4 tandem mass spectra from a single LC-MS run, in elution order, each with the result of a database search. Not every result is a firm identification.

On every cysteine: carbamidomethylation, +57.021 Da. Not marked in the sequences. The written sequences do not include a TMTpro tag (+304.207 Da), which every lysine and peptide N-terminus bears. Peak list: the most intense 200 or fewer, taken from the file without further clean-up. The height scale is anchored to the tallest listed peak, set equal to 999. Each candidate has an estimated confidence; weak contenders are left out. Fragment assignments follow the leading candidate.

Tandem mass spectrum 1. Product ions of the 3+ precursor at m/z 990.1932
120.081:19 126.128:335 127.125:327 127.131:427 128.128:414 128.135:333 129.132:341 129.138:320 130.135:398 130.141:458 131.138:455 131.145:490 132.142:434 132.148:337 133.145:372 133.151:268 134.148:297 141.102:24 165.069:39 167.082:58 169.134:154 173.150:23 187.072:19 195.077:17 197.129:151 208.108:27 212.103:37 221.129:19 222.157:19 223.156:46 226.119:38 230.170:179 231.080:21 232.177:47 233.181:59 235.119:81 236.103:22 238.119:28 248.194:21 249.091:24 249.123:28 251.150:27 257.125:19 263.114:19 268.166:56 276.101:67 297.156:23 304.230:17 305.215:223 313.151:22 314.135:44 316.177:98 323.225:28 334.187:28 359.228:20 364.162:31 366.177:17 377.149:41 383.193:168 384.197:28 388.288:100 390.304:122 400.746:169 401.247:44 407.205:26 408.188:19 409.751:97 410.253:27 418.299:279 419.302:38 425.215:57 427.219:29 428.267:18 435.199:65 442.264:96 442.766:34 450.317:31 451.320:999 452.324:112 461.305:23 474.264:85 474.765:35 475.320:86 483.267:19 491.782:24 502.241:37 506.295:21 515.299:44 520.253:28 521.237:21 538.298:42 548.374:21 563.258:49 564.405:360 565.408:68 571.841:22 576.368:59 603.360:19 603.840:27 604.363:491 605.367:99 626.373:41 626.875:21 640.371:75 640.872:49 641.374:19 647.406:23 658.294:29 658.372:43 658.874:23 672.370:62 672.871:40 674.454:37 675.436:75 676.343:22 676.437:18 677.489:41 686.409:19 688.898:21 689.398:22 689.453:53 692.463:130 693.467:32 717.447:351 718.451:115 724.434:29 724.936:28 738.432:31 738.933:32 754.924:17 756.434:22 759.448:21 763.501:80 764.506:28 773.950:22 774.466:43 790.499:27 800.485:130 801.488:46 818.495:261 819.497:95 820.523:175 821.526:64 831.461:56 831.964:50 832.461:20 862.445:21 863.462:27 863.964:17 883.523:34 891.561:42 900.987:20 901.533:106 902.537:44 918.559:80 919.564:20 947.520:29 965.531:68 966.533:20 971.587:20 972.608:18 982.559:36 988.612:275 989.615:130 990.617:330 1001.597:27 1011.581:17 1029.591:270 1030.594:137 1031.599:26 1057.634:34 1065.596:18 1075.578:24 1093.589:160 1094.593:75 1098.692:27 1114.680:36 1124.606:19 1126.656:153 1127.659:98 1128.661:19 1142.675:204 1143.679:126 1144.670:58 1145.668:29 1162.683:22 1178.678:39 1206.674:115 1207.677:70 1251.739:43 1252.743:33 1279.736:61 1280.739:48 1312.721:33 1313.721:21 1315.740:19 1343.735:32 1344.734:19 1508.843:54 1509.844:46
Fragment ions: y1 at 451.32, y2 at 564.41, y3 at 692.46, y4 at 763.50, y5 at 820.52, y6 at 891.56, b1 at 418.30, b2 at 475.32, b3 at 604.36, b4 at 717.45, b5 at 818.50, b13^2 at 863.46, y3-H2O at 674.45, y3-NH3 at 675.44, y7-NH3 at 971.59, y8-H3PO4 at 1057.63, b5-H2O at 800.49, a1 at 390.30, a3 at 576.37, a4 at 689.45, a5 at 790.50, int(PV-CO) at 169.13, int(GE) at 187.07, int(PV) at 197.13, int(LH-CO) at 223.16, int(PAG) at 226.12, int(HP) at 235.12, int(LH) at 251.15, int(GAQ) at 257.13, int(PAGA) at 297.16, int(HPV) at 334.19, int(PAGAQ) at 425.22, int(PAGAQI) at 538.30, tag ion at 305.22, tag reporter at 126.13, tag reporter at 127.13, tag reporter at 127.13, tag reporter at 128.13, tag reporter at 128.14, tag reporter at 129.13, tag reporter at 129.14, tag reporter at 130.14, tag reporter at 130.14, tag reporter at 131.14, tag reporter at 131.15, tag reporter at 132.14, tag reporter at 132.15, tag reporter at 133.15, tag reporter at 133.15, tag reporter at 134.15, b1 M+1 at 419.30, y1 M+1 at 452.32, y2 M+1 at 565.41, b3 M+1 at 605.37, y3-NH3 M+1 at 676.44, y3 M+1 at 693.47, b4 M+1 at 718.45, y4 M+1 at 764.51, b5-H2O M+1 at 801.49, b5 M+1 at 819.50, y5 M+1 at 821.53, b13^2 M+1 at 863.96
Leading candidate: LGELTMQLHPVSDSS[Phospho]PAGAQIK as its M+1 isotope [75%]; alternatively LGELTMQLHPVSDS[Phospho]SPAGAQIK as its M+1 isotope [20%]
The site of the modification is ambiguous.

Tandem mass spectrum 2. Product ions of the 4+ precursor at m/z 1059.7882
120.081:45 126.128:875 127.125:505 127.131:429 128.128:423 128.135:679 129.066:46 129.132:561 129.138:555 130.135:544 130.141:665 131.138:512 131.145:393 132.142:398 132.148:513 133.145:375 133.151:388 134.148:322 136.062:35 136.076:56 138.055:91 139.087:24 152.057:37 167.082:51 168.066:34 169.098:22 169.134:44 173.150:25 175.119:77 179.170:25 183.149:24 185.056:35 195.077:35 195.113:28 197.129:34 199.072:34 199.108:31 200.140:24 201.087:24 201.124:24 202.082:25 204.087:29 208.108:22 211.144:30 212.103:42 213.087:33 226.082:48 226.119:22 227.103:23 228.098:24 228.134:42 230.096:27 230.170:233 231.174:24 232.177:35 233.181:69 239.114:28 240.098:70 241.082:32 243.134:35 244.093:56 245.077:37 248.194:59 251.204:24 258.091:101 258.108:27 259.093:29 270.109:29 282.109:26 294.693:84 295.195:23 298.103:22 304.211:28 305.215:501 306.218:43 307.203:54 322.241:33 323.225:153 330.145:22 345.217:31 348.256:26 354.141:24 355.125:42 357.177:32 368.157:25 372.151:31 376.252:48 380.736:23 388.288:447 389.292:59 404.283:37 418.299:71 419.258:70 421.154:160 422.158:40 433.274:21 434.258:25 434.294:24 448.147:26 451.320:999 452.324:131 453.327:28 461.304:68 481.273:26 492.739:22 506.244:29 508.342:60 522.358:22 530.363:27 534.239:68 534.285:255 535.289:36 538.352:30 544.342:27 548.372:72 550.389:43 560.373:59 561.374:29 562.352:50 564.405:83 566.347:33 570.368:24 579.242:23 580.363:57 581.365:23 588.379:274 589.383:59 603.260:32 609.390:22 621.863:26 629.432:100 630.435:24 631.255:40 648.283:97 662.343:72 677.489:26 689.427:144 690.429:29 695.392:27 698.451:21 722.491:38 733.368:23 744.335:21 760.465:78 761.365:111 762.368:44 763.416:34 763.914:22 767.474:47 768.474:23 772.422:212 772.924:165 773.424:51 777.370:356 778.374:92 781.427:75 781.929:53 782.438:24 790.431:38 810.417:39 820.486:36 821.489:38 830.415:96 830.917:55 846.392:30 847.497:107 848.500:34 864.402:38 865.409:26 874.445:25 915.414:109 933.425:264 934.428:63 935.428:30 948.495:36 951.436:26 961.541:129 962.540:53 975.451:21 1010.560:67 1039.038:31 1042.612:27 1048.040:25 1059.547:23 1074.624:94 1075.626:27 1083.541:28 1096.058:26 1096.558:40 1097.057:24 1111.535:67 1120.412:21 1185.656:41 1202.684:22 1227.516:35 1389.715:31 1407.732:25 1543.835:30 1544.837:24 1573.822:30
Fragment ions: y1 at 451.32, y2 at 588.38, y2^2 at 294.69, y3 at 689.43, y3^2 at 345.22, y4 at 760.47, y4^2 at 380.74, y5 at 847.50, y6 at 961.54, y6^2 at 481.27, y7 at 1074.62, y8 at 1202.68, y11 at 1573.82, b1 at 419.26, b2 at 534.29, b3 at 662.34, b4 at 777.37, b5 at 864.40, b8 at 1227.52, b9^2 at 830.42, y1-NH3 at 434.29, y2-H2O at 570.37, y8-NH3 at 1185.66, b5-H2O at 846.39, b6-H3PO4 at 933.43, b9-H3PO4^2 at 781.43, b13-H3PO4^2 at 1048.04, int(NEQ-H2O) at 354.14, int(LEN) at 357.18, int(NEQ) at 372.15, int(PCY) at 421.15, int(PCYL) at 534.24, int(PVK) at 629.43, int(PCYLN) at 648.28, int(PCYLNI) at 761.37, immonium Y at 136.08, tag ion at 305.22, tag reporter at 126.13, tag reporter at 127.13, tag reporter at 127.13, tag reporter at 128.13, tag reporter at 128.14, tag reporter at 129.13, tag reporter at 129.14, tag reporter at 130.14, tag reporter at 130.14, tag reporter at 131.14, tag reporter at 131.15, tag reporter at 132.14, tag reporter at 132.15, tag reporter at 133.15, tag reporter at 133.15, tag reporter at 134.15, y2^2 M+1 at 295.20, tag ion M+1 at 306.22, int(PCY) M+1 at 422.16, y1 M+1 at 452.32, y1 M+2 at 453.33, b2 M+1 at 535.29, y2 M+1 at 589.38, int(PVK) M+1 at 630.44, y3 M+1 at 690.43, int(PCYLNI) M+1 at 762.37, b4 M+1 at 778.37, b9-H3PO4^2 M+1 at 781.93, b9^2 M+1 at 830.92, y5 M+1 at 848.50, b5 M+1 at 865.41, b6-H3PO4 M+1 at 934.43, b6-H3PO4 M+2 at 935.43, y6 M+1 at 962.54, y7 M+1 at 1075.63
Leading candidate: NDQDSS[Phospho]PVKPCYLNILENEQQLNSATHK as its M+1 isotope [85%]; alternatively NDQDSS[Phospho]PVKPCYLN[Deamidated]ILENEQQLNSATHK [5%]
Either deamidation, or the instrument picked a heavier isotope.

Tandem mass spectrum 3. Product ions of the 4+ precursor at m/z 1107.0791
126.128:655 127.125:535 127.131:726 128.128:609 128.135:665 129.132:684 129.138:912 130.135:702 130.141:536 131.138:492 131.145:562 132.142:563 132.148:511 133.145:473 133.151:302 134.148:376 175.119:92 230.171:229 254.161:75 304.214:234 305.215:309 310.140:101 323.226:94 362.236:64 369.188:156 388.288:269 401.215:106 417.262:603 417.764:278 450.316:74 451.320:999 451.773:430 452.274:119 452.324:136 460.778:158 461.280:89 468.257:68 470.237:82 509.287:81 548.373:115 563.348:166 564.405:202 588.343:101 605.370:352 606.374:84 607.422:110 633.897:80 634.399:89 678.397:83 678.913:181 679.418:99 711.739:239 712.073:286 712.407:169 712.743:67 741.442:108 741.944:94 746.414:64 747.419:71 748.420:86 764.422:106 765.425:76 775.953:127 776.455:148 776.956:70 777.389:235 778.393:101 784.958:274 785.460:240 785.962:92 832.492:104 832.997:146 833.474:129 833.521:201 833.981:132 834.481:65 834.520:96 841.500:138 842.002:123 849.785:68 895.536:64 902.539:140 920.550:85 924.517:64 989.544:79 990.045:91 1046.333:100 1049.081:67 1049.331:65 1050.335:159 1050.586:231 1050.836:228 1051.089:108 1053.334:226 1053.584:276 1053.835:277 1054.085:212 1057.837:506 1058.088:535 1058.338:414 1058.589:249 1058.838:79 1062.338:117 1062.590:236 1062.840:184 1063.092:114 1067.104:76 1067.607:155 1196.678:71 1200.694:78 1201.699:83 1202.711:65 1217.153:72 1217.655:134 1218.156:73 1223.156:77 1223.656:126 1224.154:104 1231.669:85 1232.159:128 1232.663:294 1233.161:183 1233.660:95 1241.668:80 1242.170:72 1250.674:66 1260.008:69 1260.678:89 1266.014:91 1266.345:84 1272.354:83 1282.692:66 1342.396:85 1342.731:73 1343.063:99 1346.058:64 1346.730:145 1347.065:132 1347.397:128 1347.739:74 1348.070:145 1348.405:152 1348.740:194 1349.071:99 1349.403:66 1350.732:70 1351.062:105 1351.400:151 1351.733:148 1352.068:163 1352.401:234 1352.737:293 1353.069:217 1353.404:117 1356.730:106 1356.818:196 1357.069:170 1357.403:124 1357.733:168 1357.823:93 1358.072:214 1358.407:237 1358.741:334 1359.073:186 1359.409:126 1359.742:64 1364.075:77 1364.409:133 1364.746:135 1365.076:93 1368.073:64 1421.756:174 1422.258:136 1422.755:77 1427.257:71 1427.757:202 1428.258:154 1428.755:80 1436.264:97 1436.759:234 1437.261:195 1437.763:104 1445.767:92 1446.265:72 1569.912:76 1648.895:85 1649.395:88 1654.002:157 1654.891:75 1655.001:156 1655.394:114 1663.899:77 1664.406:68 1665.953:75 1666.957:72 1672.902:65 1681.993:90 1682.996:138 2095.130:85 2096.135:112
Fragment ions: y1 at 451.32, y2 at 607.42, y2^2 at 304.21, y4 at 833.52, y4^2 at 417.26, b1 at 362.24, b3 at 605.37, b9^2 at 633.90, b11^2 at 741.44, b12^2 at 784.96, b13 at 1681.99, b13^2 at 841.50, y5-H3PO4 at 902.54, y5-H3PO4^2 at 451.77, y6-H3PO4^2 at 509.29, y9-H3PO4 at 1356.82, y9-H3PO4^2 at 678.91, y12-H3PO4 at 1665.95, y12-H3PO4^2 at 833.47, y16-H3PO4^2 at 1067.10, b3-NH3 at 588.34, b6-NH3 at 895.54, b12-H2O^2 at 775.95, b13-H2O^2 at 832.49, b17-H3PO4 at 2095.13, b24-H3PO4^2 at 1436.26, a13 at 1654.00, int(PPD) at 310.14, int(PRD) at 369.19, int(PRDV) at 468.26, tag ion at 305.22, tag reporter at 126.13, tag reporter at 127.13, tag reporter at 127.13, tag reporter at 128.13, tag reporter at 128.14, tag reporter at 129.13, tag reporter at 129.14, tag reporter at 130.14, tag reporter at 130.14, tag reporter at 131.14, tag reporter at 131.15, tag reporter at 132.14, tag reporter at 132.15, tag reporter at 133.15, tag reporter at 133.15, tag reporter at 134.15, y4^2 M+1 at 417.76, y5-H3PO4^2 M+1 at 452.27, y1 M+1 at 452.32, b3 M+1 at 606.37, b9^2 M+1 at 634.40, y9-H3PO4^2 M+1 at 679.42, b11^2 M+1 at 741.94, b12-H2O^2 M+1 at 776.46, b12-H2O^2 M+2 at 776.96, b12^2 M+1 at 785.46, b12^2 M+2 at 785.96, b13-H2O^2 M+1 at 833.00, y12-H3PO4^2 M+1 at 833.98, y12-H3PO4^2 M+2 at 834.48, y4 M+1 at 834.52, b13^2 M+1 at 842.00, y16-H3PO4^2 M+1 at 1067.61, b24-H3PO4^2 M+1 at 1436.76, b24-H3PO4^2 M+2 at 1437.26, b24-H3PO4^2 M+3 at 1437.76, a13 M+1 at 1655.00, y12-H3PO4 M+1 at 1666.96, b13 M+1 at 1683.00, b17-H3PO4 M+1 at 2096.14
Leading candidate: GSRPPLILQSQSLPCSS[Phospho]PRDVPPDILLDS[Phospho]PERK as its M+2 isotope [80%]; alternatively GSRPPLILQSQSLPCS[Phospho]SPRDVPPDILLDS[Phospho]PERK as its M+2 isotope [10%]
The site of the modification is ambiguous.

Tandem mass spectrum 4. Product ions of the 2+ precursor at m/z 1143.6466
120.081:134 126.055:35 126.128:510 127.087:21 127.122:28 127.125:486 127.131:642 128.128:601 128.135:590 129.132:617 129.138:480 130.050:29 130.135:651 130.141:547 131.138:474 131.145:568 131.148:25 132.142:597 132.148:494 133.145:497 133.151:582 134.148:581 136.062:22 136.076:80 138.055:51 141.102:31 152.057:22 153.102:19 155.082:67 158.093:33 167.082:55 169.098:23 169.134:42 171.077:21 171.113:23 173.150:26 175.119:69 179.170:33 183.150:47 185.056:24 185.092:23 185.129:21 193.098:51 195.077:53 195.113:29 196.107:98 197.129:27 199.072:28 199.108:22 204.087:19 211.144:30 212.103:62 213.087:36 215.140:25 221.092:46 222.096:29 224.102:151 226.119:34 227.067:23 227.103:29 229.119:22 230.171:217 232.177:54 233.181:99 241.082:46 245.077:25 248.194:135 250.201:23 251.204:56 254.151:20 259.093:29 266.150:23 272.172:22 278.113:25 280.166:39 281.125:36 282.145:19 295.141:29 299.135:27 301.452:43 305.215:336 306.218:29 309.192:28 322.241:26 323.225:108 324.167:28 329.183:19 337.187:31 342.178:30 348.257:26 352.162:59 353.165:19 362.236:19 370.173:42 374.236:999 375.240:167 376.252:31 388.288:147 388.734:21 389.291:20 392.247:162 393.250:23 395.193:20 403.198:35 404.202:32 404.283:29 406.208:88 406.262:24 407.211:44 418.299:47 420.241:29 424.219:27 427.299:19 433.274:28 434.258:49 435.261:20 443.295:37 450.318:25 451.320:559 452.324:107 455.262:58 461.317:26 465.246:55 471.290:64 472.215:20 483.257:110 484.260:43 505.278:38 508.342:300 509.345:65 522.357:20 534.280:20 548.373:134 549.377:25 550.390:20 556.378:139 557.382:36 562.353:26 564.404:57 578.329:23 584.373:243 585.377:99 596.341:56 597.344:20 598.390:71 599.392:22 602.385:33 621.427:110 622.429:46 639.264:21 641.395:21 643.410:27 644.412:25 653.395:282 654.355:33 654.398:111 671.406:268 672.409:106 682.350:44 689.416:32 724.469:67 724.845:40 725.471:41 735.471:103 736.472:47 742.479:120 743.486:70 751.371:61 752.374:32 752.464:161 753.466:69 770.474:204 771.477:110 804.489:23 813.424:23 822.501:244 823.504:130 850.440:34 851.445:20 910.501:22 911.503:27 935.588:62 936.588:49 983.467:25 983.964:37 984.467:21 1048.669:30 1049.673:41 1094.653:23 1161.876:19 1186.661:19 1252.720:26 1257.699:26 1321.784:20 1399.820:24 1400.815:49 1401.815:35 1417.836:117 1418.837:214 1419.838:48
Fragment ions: y1 at 451.32, y2 at 508.34, y3 at 621.43, y4 at 735.47, y5 at 822.50, y6 at 935.59, y7 at 1048.67, y12 at 1417.84, b1 at 472.22, b3 at 682.35, y5-H2O at 804.49, y12-H2O at 1399.82, y12-NH3 at 1400.82, b2-H3PO4 at 471.29, b3-H3PO4 at 584.37, b4-H3PO4 at 671.41, b4-H2O at 751.37, b5-H3PO4 at 770.47, b5-H2O at 850.44, b11-H3PO4 at 1252.72, a3 at 654.36, int(PGG) at 212.10, int(VPG) at 254.15, int(PGGS) at 299.14, int(GSAL) at 329.18, int(PGGSA) at 370.17, int(PGGSAL) at 483.26, tag ion at 305.22, tag reporter at 126.13, tag reporter at 127.12, tag reporter at 127.13, tag reporter at 127.13, tag reporter at 128.13, tag reporter at 128.14, tag reporter at 129.13, tag reporter at 129.14, tag reporter at 130.14, tag reporter at 130.14, tag reporter at 131.14, tag reporter at 131.15, tag reporter at 131.15, tag reporter at 132.14, tag reporter at 132.15, tag reporter at 133.15, tag reporter at 133.15, tag reporter at 134.15, tag ion M+1 at 306.22, y1 M+1 at 452.32, int(PGGSAL) M+1 at 484.26, y2 M+1 at 509.35, b3-H3PO4 M+1 at 585.38, y3 M+1 at 622.43, b4-H3PO4 M+1 at 672.41, y4 M+1 at 736.47, b4-H2O M+1 at 752.37, b5-H3PO4 M+1 at 771.48, y5 M+1 at 823.50, b5-H2O M+1 at 851.45, y6 M+1 at 936.59, y7 M+1 at 1049.67, y12-NH3 M+1 at 1401.82, y12 M+1 at 1418.84, y12 M+2 at 1419.84
Leading candidate: S[Phospho]PISVPGGSALISNLGK as its M+1 isotope [99%]

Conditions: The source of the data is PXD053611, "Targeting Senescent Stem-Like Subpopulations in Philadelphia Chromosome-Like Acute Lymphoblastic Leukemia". This sample is of Mus musculus origin. Cells were lysed, digested, desalted and labelled with TMT16, then pooled. The pool was separated by high-pH HPLC into 40 fractions concatenated to 20. Phosphopeptides were enriched with TiO2 and analysed on a Q Exactive HF. Proteins were digested with trypsin. Instrument = Q Exactive HF; fragmentation = HCD.